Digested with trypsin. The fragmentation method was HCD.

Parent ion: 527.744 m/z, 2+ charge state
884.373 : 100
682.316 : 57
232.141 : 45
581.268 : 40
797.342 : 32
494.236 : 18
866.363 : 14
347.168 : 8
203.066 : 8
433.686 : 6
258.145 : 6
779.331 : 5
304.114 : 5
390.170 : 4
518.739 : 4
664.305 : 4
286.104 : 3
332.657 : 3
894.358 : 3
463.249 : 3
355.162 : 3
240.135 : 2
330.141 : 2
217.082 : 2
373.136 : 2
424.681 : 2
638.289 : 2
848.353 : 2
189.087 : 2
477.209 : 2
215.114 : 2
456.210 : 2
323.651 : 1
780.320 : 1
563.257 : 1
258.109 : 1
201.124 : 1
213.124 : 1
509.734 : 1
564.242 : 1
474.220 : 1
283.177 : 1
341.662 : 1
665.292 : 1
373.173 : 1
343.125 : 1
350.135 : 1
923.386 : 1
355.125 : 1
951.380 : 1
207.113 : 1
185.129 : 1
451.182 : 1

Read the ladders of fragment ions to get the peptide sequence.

The precursor at m/z 527.744, charge 2+, has a neutral mass of 1053.473 Da.

The y series goes from the C-terminus, and its starting value is water plus a proton (19.018):
y2 232.141: +213.123 = possibly G + R, or N + V (order not shown)
y3 347.168: +115.027 = D
y4 494.236: +147.068 = F
y5 581.268: +87.032 = S
y6 682.316: +101.048 = T
y7 797.342: +115.026 = D
y8 884.373: +87.031 = S
Last y -> MH+ (whole peptide): 170.11 = possibly A + V, or G + L/I (order not shown)

b series, read from the N-terminus, starting from a proton (1.007):
b ion 258.145: +257.138 = possibly E + K, or R + T (order not shown)
b ion 373.173: +115.028 = D
b ion 474.220: +101.047 = T

Result: <170.11>SDTSFD<213.123>, incomplete where a mass is shown.

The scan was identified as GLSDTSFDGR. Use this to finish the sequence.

170.11: GL, 170.106 by calculation
213.123: GR, 213.123 by calculation
The whole peptide comes to 1053.473 Da, against 1053.473 measured.

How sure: 99%
Fragment ions: 189.09 int. TS | 201.12 int. LS | 203.07 int. SD | 215.11 y2-NH3 | 217.08 int. DT | 232.14 y2 | 240.14 b3-H2O | 258.15 b3 | 286.10 int. SDT-H2O | 304.11 int. SDT | 330.14 y3-NH3 | 332.66 y6-H2O++ | 341.66 y6++ | 347.17 y3 | 350.14 int. SFD | 355.16 b4-H2O | 373.17 b4 | 390.17 y7-H2O++ | 433.69 y8-H2O++ | 451.18 int. DTSF | 456.21 b5-H2O | 474.22 b5 | 477.21 y4-NH3 | 494.24 y4 | 518.74 p-H2O++ | 563.26 y5-H2O | 564.24 y5-NH3 | 581.27 y5 | 664.31 y6-H2O | 665.29 y6-NH3 | 682.32 y6 | 779.33 y7-H2O | 780.32 y7-NH3 | 797.34 y7 | 866.36 y8-H2O | 884.37 y8